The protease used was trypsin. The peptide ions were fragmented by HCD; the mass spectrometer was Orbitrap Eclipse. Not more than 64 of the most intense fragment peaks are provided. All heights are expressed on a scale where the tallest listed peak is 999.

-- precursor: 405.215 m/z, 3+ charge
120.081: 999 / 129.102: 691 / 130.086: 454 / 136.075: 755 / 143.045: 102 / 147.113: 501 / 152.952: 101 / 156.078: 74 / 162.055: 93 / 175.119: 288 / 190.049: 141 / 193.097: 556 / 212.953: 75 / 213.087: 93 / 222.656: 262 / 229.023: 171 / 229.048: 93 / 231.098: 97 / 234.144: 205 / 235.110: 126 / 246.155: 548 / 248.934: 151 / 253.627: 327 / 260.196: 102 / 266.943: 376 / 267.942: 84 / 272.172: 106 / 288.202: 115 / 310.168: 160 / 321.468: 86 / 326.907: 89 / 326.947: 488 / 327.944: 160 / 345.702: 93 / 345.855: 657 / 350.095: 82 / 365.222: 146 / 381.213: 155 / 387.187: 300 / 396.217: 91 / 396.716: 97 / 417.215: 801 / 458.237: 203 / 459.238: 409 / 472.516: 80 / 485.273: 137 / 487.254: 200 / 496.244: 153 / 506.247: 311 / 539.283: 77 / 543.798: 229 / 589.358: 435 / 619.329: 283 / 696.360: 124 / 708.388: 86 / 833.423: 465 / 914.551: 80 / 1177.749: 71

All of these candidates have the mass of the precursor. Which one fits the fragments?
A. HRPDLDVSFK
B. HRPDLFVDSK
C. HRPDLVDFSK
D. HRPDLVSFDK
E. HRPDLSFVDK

C (HRPDLVDFSK). Matching b and y ions: 9 for A, 7 for B, 11 for C, 7 for D and 6 for E.

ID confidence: secure, 99%
Ion assignments:
m/z 120.081: imm F
m/z 417.215: b7(2+)
m/z 129.102: y1-H2O
m/z 147.113: y1
m/z 833.423: b7
m/z 130.086: y1-NH3
m/z 253.627: b4(2+)
m/z 506.247: b4
m/z 619.329: b5
m/z 234.144: y2
m/z 310.168: b5(2+)
m/z 381.213: y3
m/z 496.244: y4
m/z 708.388: y6